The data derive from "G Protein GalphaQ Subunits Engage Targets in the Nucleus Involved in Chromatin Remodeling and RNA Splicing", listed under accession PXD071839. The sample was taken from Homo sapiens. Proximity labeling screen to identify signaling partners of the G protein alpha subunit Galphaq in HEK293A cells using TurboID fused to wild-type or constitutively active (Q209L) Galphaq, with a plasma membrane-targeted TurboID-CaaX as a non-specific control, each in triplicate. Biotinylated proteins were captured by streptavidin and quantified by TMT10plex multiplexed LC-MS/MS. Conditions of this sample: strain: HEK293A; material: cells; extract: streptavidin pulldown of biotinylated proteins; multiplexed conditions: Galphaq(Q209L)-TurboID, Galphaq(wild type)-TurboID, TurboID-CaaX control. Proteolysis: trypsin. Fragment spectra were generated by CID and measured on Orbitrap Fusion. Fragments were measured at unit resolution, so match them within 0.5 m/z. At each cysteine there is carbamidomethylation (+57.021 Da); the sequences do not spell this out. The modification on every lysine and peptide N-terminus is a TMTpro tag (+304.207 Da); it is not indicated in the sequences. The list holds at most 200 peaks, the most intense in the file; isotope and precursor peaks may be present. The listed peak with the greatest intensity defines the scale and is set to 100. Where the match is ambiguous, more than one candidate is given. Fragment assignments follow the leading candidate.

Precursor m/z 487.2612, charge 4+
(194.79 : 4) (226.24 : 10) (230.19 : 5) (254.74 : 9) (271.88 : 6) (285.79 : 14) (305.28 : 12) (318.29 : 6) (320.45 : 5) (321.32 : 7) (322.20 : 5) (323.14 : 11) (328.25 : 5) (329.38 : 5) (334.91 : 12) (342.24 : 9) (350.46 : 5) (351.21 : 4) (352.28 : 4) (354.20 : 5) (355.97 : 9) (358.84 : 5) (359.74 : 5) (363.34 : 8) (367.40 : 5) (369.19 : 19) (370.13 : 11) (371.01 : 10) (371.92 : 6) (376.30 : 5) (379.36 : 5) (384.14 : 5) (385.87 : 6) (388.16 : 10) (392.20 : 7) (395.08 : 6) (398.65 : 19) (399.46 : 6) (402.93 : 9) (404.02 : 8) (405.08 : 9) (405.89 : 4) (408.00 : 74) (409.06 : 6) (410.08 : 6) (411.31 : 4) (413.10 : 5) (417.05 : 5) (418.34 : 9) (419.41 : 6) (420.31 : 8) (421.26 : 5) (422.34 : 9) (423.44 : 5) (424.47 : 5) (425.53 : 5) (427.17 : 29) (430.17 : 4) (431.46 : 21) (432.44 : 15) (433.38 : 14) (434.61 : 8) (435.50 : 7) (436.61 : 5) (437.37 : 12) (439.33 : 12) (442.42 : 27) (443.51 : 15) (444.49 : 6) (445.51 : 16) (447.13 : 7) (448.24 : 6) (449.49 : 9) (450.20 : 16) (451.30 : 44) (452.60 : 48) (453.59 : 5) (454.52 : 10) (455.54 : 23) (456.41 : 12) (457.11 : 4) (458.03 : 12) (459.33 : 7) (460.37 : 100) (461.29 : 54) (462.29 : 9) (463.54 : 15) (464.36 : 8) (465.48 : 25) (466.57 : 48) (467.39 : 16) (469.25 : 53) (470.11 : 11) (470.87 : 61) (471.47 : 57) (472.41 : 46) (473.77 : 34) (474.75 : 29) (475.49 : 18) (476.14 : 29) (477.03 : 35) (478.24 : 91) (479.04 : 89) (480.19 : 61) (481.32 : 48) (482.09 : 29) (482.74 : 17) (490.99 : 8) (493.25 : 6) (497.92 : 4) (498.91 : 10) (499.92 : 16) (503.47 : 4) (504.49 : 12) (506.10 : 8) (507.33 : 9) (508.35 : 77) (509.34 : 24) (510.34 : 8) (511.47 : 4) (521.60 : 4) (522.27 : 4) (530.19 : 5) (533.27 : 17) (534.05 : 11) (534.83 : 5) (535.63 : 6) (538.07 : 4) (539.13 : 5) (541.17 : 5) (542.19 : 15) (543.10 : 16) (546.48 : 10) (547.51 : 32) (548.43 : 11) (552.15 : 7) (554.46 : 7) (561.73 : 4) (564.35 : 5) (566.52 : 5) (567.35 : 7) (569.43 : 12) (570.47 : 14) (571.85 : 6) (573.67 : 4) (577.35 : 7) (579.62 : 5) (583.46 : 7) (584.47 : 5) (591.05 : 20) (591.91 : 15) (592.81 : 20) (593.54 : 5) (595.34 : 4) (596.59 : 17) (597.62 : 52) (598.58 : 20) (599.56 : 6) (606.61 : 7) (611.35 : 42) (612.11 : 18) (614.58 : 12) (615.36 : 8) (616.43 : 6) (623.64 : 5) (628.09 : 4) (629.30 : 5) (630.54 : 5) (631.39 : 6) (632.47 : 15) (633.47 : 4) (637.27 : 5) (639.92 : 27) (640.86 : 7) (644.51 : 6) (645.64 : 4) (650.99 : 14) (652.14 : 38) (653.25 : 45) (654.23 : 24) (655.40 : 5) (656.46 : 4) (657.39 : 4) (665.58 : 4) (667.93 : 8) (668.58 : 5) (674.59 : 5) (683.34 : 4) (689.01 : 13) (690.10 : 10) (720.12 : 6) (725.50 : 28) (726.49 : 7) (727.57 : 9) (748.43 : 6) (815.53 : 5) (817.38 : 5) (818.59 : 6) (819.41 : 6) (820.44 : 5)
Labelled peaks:
ion	m/z
y1	451.30
y2	508.35
y4	725.50
y8++	632.47
y9++	689.01
b2	570.47
b6++	547.51
b7++	611.35
b7+++	408.00
b8++	639.92
y2 isotope	509.34
y4 isotope	726.49
Best candidate: QHICHIQGCGK
Chance of being right: 0.99
PTMs: only the fixed ones | Mass error: -5.9 ppm | Backbone bonds with an ion: 7 of 10 | Protein match: Transcription factor Sp1 (SP1, P08047) | Protein positions: 625-635 | Precursor neutral mass: 1945.016 Da | Order not shown by the fragments: Q1-H2, C4-I6